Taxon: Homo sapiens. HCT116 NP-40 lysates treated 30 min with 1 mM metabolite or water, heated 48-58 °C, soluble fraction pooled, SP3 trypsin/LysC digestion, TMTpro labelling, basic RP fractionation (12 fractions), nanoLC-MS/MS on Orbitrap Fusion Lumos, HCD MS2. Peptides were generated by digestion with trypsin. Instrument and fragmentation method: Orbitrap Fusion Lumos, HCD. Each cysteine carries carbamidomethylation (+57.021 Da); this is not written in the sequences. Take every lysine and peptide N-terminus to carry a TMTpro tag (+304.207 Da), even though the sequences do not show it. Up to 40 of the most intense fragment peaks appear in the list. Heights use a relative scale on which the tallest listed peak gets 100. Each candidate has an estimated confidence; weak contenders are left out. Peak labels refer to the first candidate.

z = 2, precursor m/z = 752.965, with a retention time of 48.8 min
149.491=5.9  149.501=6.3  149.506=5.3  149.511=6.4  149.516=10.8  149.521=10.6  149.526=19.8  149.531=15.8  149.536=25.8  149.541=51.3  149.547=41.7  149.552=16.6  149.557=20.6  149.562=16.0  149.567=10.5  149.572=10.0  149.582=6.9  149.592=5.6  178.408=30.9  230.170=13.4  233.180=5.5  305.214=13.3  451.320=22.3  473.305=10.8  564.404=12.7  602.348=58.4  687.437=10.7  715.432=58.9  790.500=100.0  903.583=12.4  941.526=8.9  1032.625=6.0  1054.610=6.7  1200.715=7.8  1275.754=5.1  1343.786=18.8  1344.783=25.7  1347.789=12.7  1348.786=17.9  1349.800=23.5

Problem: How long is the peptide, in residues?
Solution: Its length is 8 residues.

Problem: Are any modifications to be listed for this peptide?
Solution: No, none to report.

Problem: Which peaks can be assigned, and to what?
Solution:
451.320 y1
564.404 y2
790.500 y4
903.583 y5
1032.625 y6
473.305 b2
602.348 b3
715.432 b4
941.526 b6
1054.610 b7
687.437 a4
305.214 cleaved tag

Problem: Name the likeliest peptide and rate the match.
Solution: PAEIPELK
ID confidence: 0.98